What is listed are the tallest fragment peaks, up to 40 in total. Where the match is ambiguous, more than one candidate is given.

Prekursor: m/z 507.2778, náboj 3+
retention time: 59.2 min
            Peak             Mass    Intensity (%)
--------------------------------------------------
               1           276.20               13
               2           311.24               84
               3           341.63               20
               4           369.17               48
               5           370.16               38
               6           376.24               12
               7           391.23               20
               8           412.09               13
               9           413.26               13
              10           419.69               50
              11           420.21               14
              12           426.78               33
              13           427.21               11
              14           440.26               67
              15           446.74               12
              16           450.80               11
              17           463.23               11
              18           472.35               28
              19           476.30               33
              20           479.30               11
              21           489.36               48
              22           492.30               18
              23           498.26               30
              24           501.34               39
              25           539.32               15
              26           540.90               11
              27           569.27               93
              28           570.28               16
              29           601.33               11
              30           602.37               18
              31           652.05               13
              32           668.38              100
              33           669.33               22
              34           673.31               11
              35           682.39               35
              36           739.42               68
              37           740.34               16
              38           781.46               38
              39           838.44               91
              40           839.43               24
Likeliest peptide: [TMTpro]-AYELGLEAGHR (confidence 99%)
Modifications: a TMTpro tag on the N-terminus
Chemical formula: C61[13C]7H107N17[15N]2O20
Matched intensity: 68%
Cleavages seen: 9 of 10
Neutral mass: 1518.812 Da
Annotation:
369.17 → y3
440.26 → y4
569.27 → y5
682.39 → y6
341.63 → y6++
739.42 → y7
426.78 → y8++
376.24 → b1
539.32 → b2
668.38 → b3
781.46 → b4
838.44 → b5
419.69 → b5++
476.30 → b6++
540.90 → b7++
673.31 → b10++
276.20 → y5-H2O++
501.34 → precursor-H2O+++
570.28 → y5 isotope
669.33 → b3 isotope
740.34 → y7 isotope
839.43 → b5 isotope

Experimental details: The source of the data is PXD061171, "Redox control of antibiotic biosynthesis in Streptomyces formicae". Origin (species): Streptomyces formicae. The sample: material: whole-cell biomass; medium: SFM agar; time: 5 days growth. Proteolytic enzyme: trypsin. The instrument was Orbitrap Eclipse, and the fragmentation method was CID. MS2 resolution: low (0.5 m/z tolerance).